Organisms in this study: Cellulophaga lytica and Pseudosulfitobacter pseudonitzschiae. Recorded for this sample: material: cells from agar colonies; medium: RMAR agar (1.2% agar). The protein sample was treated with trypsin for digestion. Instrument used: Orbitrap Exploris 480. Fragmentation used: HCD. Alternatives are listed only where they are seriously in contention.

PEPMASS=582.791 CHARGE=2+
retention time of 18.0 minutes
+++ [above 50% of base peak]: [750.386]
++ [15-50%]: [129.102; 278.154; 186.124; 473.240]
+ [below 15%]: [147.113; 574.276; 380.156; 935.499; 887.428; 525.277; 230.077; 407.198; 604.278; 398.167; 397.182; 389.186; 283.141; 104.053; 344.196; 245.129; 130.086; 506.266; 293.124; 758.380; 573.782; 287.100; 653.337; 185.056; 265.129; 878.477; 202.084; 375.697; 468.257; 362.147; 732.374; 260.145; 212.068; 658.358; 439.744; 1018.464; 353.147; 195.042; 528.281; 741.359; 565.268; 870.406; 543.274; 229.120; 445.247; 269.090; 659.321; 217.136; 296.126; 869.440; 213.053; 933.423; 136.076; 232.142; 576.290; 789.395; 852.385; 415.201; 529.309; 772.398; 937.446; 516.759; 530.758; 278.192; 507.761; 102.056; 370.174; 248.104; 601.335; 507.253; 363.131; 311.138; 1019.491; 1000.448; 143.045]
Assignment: DNGKPFVEMK (confidence 0.99)
Modifications: none; Chemical formula: C51H81N13O16S; Theoretical neutral mass: 1163.5645 Da; Intensity explained: 83%; Cleavages seen: 9 of 9; Taxon: Cellulophaga lytica; Observed mass: 1163.567 Da; Order not shown by the fragments: none
Interpreted peaks: 147.11 [y1+], 278.15 [y2+], 407.20 [y3+], 506.27 [y4+], 653.34 [y5+], 750.39 [y6+], 375.70 [y6++], 878.48 [y7+], 439.74 [y7++], 935.50 [y8+], 468.26 [y8++], 525.28 [y9++], 230.08 [b2+], 287.10 [b3+], 415.20 [b4+], 659.32 [b6+], 758.38 [b7+], 887.43 [b8+], 1018.46 [b9+], 129.10 [y1-H2O+], 130.09 [y1-NH3+], 260.15 [y2-H2O+], 389.19 [y3-H2O+], 732.37 [y6-H2O+], 516.76 [y9-NH3++], 212.07 [b2-H2O+], 213.05 [b2-NH3+], 269.09 [b3-H2O+], 397.18 [b4-H2O+], 398.17 [b4-NH3+], 741.36 [b7-NH3+], 870.41 [b8-NH3+], 1000.45 [b9-H2O+], 202.08 [a2+], 573.78 [precursor-H2O++], 574.28 [precursor-NH3++], 186.12 [internal GK], 217.14 [internal PF-CO], 229.12 [internal VE], 245.13 [internal PF], 344.20 [internal PFV], 473.24 [internal PFVE], 604.28 [internal PFVEM], 102.06 [imm(E)], 104.05 [imm(M)]